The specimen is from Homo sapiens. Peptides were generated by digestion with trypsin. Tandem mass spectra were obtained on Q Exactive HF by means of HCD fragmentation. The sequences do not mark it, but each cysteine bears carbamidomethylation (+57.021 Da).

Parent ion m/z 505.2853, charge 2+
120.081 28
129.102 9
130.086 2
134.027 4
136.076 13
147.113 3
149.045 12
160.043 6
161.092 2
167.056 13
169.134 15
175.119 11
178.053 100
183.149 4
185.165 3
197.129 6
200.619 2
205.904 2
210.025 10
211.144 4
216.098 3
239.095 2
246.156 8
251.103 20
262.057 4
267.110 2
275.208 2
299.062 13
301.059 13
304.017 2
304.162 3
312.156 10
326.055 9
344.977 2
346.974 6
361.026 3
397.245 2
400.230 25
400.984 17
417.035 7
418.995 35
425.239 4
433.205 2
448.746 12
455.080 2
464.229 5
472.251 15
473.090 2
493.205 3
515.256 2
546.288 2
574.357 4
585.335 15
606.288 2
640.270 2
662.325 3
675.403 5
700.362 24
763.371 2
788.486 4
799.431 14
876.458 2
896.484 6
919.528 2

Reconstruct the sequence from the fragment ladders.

For precursor m/z 505.2853 and charge 2+: neutral mass 1008.556 Da.

y ladder from the C-terminus, baseline water + proton = 19.018:
y1 175.119: +156.101 = R
y2 246.156: +71.037 = A
y4 472.251: +226.095 = a mass that would fit E + P
y5 585.335: +113.084 = L/I
y6 700.362: +115.027 = D
y7 799.431: +99.069 = V
y8 896.484: +97.053 = P
Subtract the last y ion from the whole peptide (MH+): 113.08 = L/I

b fragments, read from the N-terminus, starting with one proton (1.007):
b2 211.144: +210.137 = a mass that would fit L/I + P
b4 425.239: +214.095 = a mass that would fit D + V

Reading, N- to C-terminus: LPVDL<gap 226.095>AR (unresolved stretches are given as masses). Each L may be isoleucine.

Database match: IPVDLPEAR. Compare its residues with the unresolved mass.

PE weighs 226.095, for the gap of 226.095.
Peptide mass: 1008.560 Da (calculated).

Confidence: 0.90
Interpreted peaks:
* 175.119 = y1
* 246.156 = y2
* 472.251 = y4
* 585.335 = y5
* 700.362 = y6
* 799.431 = y7
* 896.484 = y8
* 448.746 = y8++
* 211.144 = b2
* 425.239 = b4
* 183.149 = a2
* 397.245 = a4
* 312.156 = internal PVD
Probable second peptide in the scan: FPEHELTFDPQR (3+), giving y3 400.230, y4 515.256, b5 640.270, y5 662.325, y6 763.371, y7 876.458